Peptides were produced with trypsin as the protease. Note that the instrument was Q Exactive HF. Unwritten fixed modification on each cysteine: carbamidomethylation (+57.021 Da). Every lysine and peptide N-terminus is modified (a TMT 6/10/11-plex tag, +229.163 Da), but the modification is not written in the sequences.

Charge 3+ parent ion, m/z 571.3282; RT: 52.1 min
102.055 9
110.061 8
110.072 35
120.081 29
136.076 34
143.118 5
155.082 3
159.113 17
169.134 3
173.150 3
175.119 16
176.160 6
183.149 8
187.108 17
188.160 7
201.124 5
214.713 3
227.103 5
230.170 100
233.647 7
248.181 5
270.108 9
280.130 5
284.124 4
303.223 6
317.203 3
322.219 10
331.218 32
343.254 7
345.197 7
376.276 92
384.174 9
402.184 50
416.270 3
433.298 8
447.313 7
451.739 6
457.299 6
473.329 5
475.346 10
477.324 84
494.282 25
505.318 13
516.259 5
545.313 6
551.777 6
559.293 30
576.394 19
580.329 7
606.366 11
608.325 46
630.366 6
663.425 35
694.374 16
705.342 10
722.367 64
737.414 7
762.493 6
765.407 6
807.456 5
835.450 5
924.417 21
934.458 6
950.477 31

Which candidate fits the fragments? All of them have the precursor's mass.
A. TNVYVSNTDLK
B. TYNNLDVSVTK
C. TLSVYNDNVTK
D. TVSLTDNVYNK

B. Looking at matched b and y ions, we get 2 for A, 11 for B, 4 for C and 2 for D.

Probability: 0.99
Annotation: Imm-Y at 136.076 | internal-VS-28 at 159.113 | internal-VS at 187.108 | internal-VT at 201.124 | tag ion at 230.170 | a1 at 303.223 | b1 at 331.218 | y1 at 376.276 | y2 at 477.324 | b2 at 494.282 | y3 at 576.394 | a3 at 580.329 | b3 at 608.325 | y4 at 663.425 | a4 at 694.374 | b4-17 at 705.342 | b4 at 722.367 | y5 at 762.493 | a5 at 807.456 | b5 at 835.450 | b6 at 950.477